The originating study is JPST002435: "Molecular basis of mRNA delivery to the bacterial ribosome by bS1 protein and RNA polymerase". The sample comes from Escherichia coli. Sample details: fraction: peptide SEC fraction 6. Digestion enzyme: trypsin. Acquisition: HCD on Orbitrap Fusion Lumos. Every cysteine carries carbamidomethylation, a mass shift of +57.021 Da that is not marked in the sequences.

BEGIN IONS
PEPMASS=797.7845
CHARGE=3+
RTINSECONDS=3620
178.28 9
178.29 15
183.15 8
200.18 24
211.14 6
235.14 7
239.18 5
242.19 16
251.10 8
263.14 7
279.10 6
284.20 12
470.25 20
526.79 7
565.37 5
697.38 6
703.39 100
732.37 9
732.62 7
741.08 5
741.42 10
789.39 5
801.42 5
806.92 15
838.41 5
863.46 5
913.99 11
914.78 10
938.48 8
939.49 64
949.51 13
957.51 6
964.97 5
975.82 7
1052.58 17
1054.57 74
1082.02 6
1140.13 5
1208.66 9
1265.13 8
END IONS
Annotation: [(183.15, "int IP-CO"), (211.14, "int IP"), (284.20, "b3"), (470.25, "y9++"), (526.79, "y10++"), (565.37, "b6"), (703.39, "y21+++"), (741.08, "y22+++"), (741.42, "y22+++ M+1"), (806.92, "y16++"), (863.46, "y17++"), (913.99, "y18++"), (939.49, "y9"), (949.51, "y19++"), (1052.58, "y10"), (1054.57, "y21++"), (1208.66, "y12")]
Call: IGIPLATIGEAFGVLPEGHTLSAK
P(correct): 0.90
Modified residues: none
Formula: C110H179N27O32
Theoretical neutral mass: 2390.3209 Da
Precursor mass error: +4.5 ppm
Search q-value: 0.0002
Taxon: Escherichia coli